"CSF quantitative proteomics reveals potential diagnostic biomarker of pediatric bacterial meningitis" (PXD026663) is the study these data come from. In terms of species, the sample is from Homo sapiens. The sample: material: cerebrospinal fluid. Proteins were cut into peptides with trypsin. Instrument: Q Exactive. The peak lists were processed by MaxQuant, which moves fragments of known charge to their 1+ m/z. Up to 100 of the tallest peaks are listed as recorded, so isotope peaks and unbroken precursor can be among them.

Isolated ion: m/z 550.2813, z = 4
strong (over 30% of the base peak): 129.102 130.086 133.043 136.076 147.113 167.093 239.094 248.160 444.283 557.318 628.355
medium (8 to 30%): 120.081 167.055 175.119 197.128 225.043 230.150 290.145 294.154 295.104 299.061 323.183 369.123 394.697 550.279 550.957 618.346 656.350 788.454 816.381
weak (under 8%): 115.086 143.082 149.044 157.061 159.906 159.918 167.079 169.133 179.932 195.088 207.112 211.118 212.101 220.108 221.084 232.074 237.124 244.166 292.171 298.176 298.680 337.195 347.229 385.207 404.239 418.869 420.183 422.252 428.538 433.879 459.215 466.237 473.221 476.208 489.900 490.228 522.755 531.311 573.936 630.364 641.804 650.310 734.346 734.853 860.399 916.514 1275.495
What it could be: {"H[+57.0215]KVYAC[+57.0215]EVTHQGLSSPVTK": "tentative, 40%", "[+57.0215]-HKVYAC[+57.0215]EVTHQGLSSPVTK": "tentative, 40%", "HK[+57.0215]VYAC[+57.0215]EVTHQGLSSPVTK": "doubtful, 5%"}
These differ only in where the modification sits.
Peak labels for the leading candidate: 129.102 y1-H2O; 130.086 y1-NH3; 133.043 immonium C(cam); 136.076 immonium Y; 147.113 y1; 167.093 a1; 169.133 int PV-CO; 197.128 int PV; 230.150 y2-H2O; 232.074 int AC[+57.0215]; 248.160 y2; 298.176 int PVT; 323.183 b2; 347.229 y3; 385.207 int LSSP; 404.239 b3-H2O; 422.252 b3; 444.283 y4; 473.221 b7²⁺; 489.900 b12³⁺; 522.755 b8²⁺; 531.311 y5; 550.279 precursor⁴⁺; 618.346 y6; 628.355 a5; 641.804 b10²⁺; 656.350 b5; 734.346 b12²⁺; 734.853 b12²⁺ isotope; 788.454 y8; 816.381 b6; 916.514 y9